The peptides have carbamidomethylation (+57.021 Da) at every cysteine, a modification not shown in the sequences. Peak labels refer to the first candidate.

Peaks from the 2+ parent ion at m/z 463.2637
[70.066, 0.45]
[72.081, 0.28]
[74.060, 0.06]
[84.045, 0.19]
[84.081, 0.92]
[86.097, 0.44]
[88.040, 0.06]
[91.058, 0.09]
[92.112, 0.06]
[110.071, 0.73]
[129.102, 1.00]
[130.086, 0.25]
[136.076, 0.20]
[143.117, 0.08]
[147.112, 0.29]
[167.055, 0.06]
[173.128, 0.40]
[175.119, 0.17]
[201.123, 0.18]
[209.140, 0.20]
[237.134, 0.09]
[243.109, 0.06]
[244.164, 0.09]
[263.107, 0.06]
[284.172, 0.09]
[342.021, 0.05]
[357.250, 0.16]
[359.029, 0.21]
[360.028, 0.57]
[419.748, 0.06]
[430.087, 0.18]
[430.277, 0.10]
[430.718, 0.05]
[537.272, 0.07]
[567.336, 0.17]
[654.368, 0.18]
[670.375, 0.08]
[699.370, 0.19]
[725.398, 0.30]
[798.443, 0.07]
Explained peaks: 72.081 = immonium V | 86.097 = immonium L/I | 110.071 = immonium H | 173.128 = a(2) | 175.119 = y(1) | 201.123 = b(2) | 244.164 = a(3) | 284.172 = y(5)++ | 419.748 = y(8)++ | 430.277 = y(4) | 567.336 = y(5) | 654.368 = y(6) | 725.398 = y(7)
ID: SLASHGVVR - near certain, 99%
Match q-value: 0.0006
Protein's organism: Mytilus edulis
Precursor neutral mass: 924.513 Da

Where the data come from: Source species: Mytilus edulis. Conditions of this sample: material: digestive gland mitochondria; extract: phosphoprotein enrichment; treatment: normoxic control. Proteins were cut into peptides with trypsin. Acquisition instrument: Q Exactive.